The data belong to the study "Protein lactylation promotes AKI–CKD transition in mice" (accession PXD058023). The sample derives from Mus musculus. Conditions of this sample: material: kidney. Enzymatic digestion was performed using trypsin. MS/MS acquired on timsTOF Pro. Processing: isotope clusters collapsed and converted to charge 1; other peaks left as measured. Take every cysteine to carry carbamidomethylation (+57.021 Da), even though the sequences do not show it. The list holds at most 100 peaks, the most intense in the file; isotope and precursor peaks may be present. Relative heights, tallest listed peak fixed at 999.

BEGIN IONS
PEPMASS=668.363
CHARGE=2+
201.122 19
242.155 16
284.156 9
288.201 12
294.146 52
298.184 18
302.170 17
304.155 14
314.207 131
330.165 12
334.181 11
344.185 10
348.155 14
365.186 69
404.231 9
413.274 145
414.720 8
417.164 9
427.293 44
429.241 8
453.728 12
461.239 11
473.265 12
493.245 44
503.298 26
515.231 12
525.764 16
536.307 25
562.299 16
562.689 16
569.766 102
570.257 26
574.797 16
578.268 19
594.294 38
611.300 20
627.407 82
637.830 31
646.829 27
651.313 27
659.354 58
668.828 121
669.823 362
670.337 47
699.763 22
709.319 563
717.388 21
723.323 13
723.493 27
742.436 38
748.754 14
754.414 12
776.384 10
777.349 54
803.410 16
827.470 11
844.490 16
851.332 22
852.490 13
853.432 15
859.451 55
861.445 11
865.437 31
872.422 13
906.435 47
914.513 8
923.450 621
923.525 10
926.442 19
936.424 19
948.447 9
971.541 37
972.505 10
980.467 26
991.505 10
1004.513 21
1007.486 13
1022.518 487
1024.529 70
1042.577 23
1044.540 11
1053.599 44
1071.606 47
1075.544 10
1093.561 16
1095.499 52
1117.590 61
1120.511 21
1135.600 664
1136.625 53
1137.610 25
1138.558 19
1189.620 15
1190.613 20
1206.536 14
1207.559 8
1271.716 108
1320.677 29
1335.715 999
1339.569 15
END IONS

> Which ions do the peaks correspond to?
y2 +M[+15.9949]K (294.146), y3 +A (365.186), y4 +Q (493.245), y5 +T (594.294), y6 +D (709.319), y7 +K[+86.0368] (923.450), y8 +V (1022.518), y9 +L (1135.600), b2 +SI (201.122), b3 +L (314.207), b4 +V (413.274), b5 +K[+86.0368] (627.407), b6 +D (742.436), b8 +TQ (971.541), b9 +A (1042.577), b10 +M[+15.9949] (1189.620), y3-NH3 (348.155), y7-CH4SO (859.451), y8-H2O (1004.513), y9-CH4SO (1071.606), y9-H2O (1117.590), p-H2O^2 (659.354), p (1335.715), int. K[+86.0368]D-CO (302.170), int. K[+86.0368]D (330.165), int. LVK[+86.0368] (427.293), b10+i (1190.613)

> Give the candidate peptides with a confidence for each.
SILVK[+86.0368]DTQAM[+15.9949]K
Certainty: 0.90